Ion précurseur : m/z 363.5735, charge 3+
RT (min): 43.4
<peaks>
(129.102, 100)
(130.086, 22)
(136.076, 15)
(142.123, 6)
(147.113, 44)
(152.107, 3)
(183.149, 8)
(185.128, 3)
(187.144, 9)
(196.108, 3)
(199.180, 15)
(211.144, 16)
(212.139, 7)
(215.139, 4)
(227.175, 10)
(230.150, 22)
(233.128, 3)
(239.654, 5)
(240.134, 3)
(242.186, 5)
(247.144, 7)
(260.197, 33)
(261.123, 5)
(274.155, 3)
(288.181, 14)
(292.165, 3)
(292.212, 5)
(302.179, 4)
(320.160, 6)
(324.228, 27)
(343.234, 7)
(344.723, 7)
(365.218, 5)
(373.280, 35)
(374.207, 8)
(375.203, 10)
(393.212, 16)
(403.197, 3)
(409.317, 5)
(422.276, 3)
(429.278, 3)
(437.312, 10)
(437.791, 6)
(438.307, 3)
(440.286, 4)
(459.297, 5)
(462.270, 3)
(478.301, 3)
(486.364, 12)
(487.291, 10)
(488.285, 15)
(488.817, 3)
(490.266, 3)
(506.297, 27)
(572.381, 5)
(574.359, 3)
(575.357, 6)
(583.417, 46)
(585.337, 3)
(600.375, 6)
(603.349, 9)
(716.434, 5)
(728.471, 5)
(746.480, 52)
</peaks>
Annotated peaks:
- 147.113: y1 +K
- 260.197: y2 +L
- 373.280: y3 +L
- 187.144: y3²⁺
- 486.364: y4 +L
- 583.417: y5 +P
- 292.212: y5²⁺
- 746.480: y6 +Y
- 437.791: y7²⁺ +K
- 215.139: b2 +LT
- 343.234: b3 +K
- 506.297: b4 +Y
- 603.349: b5 +P
- 302.179: b5²⁺
- 716.434: b6 +L
- 129.102: y1-H2O
- 130.086: y1-NH3
- 242.186: y2-H2O
- 429.278: y7-NH3²⁺
- 488.285: b4-H2O
- 585.337: b5-H2O
- 478.301: a4
- 575.357: a5
- 183.149: internal-PL-CO
- 199.180: internal-LL-CO
- 211.144: internal-PL
- 212.139: internal-TK-H2O
- 227.175: internal-LL
- 230.150: internal-TK
- 233.128: internal-YP-CO
- 261.123: internal-YP
- 292.165: internal-KY
- 324.228: internal-PLL
- 374.207: internal-YPL
- 375.203: internal-TKY-H2O
- 393.212: internal-TKY
- 437.312: internal-PLLL
- 487.291: internal-YPLL
- 490.266: internal-TKYP
- 136.076: Y immonium
ID: LTKYPLLLK
Probability correct: 0.99
Chemical formula: C54H93N11O12
Calculated mass: 1087.7005 Da
Mass error: -1.7 ppm
Protein: Pleckstrin homology domain-containing family G member 5 (PLEKHG5, O94827)
Location: 488-496
Precursor neutral mass: 1087.699 Da
Stretches of unproven order: L1-T2

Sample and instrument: The sample was taken from Homo sapiens. The sample was digested using trypsin. The data were collected using HCD fragmentation.